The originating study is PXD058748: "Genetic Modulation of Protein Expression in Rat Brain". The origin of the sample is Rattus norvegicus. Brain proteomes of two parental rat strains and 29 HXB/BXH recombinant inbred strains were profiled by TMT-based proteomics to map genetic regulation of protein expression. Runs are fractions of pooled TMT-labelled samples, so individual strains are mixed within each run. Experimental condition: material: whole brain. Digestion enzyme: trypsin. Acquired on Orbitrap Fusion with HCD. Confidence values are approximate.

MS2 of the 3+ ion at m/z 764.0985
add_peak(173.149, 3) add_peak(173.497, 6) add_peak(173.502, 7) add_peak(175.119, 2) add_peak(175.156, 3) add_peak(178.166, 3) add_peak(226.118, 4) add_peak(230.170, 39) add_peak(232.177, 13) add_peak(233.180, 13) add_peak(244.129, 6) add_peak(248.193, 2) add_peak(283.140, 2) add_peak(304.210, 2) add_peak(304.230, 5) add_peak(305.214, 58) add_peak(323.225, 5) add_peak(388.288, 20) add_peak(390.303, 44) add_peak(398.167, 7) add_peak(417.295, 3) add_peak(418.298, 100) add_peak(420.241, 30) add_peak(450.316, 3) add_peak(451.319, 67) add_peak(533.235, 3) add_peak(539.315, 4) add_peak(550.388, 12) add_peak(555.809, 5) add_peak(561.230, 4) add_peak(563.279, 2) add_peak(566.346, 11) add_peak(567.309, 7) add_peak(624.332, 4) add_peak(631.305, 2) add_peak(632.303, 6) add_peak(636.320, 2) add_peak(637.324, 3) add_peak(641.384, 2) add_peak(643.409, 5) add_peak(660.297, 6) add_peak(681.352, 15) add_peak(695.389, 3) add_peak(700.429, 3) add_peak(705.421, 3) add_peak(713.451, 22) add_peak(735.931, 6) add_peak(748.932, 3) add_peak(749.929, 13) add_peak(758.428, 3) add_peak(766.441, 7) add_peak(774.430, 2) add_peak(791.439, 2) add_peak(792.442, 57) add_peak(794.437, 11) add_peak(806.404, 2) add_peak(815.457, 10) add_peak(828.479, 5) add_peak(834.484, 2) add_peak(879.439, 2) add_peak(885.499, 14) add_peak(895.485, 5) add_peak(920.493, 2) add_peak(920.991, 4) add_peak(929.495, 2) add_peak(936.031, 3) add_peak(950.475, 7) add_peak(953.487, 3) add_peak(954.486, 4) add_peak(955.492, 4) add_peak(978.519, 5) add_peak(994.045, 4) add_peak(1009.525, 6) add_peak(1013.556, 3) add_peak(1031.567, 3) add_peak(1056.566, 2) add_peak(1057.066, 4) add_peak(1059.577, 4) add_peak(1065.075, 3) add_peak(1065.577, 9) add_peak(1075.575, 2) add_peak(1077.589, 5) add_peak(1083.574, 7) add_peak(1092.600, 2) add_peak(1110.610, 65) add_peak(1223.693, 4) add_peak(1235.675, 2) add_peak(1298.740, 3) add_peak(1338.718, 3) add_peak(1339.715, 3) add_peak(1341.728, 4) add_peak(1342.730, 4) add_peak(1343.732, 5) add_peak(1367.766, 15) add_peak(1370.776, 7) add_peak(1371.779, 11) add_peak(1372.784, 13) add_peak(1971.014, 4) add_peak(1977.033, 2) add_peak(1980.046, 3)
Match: [+304.2071]-DFGGITNGK[+304.2071]PEDK[+304.2071] 99%
Mods: a TMTpro tag on the N-terminus, a TMTpro tag on K9 and a TMTpro tag on K13 | Molecular formula: C83[13C]21H167N19[15N]6O31 | Monoisotopic mass: 2289.2786 Da | Matched intensity: 34% | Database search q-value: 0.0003 | Source protein: Complex I assembly factor ACAD9, mitochondrial (Acad9, B1WC61) | Observed mass: 2289.274 Da | Order not fixed by the main ion series: G8-K9
Interpreted peaks: {"y(1)": 451.319, "y(2)": 566.346, "y(3)": 695.389, "y(4)": 792.442, "y(6)^2+": 641.384, "y(8)^2+": 748.932, "y(12)^2+": 936.031, "b(1)": 420.241, "b(2)": 567.309, "b(3)": 624.332, "b(4)": 681.352, "b(5)": 794.437, "b(6)": 895.485, "b(7)": 1009.525, "b(9)^2+": 749.929, "b(12)^2+": 920.493, "y(4)-18": 774.430, "a(2)": 539.315, "a(5)": 766.441, "p-17^3+": 758.428, "internal TNGK[+304.2071]": 705.421, "whole tag": 305.214, "b(12)^2+ iso1": 920.991}